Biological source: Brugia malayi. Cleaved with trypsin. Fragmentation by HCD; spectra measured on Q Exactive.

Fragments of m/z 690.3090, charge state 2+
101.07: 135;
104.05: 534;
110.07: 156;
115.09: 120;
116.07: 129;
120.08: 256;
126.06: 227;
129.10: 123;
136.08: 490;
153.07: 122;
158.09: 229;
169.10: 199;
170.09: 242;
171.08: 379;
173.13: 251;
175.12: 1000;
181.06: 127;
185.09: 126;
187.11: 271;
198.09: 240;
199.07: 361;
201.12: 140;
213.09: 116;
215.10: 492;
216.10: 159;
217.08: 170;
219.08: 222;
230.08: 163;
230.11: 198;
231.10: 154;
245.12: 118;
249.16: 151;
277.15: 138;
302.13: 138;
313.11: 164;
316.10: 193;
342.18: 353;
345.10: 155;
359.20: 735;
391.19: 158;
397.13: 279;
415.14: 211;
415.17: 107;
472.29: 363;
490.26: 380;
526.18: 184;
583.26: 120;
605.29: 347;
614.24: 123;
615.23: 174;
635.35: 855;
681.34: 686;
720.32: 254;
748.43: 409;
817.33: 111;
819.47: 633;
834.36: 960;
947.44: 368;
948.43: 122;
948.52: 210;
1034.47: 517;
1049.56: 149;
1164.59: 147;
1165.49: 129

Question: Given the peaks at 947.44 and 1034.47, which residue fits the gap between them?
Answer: That is a gap of 87.03, so it matches serine (S) (residue mass 87.03).

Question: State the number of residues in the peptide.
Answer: It has 12 residues.

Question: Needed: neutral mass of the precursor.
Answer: The calculation (m/z − 1.00728) × 2 returns 1378.603 Da.

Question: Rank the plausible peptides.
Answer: VDMSINDDVTDR, firm

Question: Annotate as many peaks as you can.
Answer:
mz,ion
104.05,immonium M
158.09,y1-NH3
175.12,y1
187.11,a2
215.10,b2
345.10,internal-NDD
391.19,y3
415.17,b4-H2O
490.26,y4
583.26,y10++
605.29,y5
720.32,y6
817.33,y7-NH3
834.36,y7
947.44,y8
1034.47,y9
Probable second peptide in the scan: QSDTEAIYLPSR (2+, m/z 690.34): b2 216.10, y3 359.20, y4 472.29, y5 635.35, y6 748.43, y7 819.47, y9 1049.56, y10 1164.59